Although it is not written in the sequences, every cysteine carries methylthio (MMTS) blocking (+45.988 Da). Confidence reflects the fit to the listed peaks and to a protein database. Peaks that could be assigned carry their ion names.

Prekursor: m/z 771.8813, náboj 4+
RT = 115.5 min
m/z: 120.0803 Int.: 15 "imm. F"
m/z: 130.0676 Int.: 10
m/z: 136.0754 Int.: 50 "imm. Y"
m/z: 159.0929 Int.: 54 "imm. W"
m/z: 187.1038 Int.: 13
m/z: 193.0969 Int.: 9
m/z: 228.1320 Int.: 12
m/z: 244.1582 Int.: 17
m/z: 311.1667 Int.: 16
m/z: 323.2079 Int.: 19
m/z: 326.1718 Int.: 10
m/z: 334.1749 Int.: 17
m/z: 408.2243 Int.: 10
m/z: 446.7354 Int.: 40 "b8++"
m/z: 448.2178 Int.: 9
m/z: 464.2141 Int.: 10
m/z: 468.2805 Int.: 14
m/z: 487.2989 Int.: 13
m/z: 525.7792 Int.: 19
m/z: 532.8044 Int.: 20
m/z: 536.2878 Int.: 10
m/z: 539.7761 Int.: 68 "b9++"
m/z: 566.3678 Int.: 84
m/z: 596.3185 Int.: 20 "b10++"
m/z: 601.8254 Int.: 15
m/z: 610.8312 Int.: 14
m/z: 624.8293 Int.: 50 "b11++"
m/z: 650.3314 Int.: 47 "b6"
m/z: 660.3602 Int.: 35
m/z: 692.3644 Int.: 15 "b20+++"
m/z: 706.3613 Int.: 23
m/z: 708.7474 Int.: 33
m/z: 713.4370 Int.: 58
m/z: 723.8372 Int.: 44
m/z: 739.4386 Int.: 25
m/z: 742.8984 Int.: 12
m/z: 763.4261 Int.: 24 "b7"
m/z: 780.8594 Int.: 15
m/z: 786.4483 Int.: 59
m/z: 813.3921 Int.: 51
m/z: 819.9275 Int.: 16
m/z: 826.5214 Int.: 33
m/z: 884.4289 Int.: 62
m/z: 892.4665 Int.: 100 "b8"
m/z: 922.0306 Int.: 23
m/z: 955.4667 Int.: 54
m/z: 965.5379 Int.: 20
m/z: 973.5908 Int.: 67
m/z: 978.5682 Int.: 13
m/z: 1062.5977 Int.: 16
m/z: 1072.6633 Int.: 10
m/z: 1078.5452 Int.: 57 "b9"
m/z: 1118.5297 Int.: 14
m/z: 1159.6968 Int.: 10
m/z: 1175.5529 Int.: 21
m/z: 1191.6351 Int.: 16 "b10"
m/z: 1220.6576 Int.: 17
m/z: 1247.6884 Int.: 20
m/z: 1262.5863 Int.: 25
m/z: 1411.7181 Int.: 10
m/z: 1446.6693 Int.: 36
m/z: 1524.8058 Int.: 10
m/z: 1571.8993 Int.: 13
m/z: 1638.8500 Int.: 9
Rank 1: [Delta:H(2)C(2)]-QRPGQGLEWIGRIAPGSGSTYYNEM[Oxidation]FK
Assignment confidence: 0.25
Lower-ranked matches: [Delta:H(2)C(2)]-QRPGQGLEWIGRIAP[Oxidation]GSGSTYYNEMFK (prob. 0.10)
The peaks do not settle the modification site.

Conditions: Cleaved with trypsin. Instrument used: LTQ Orbitrap Elite.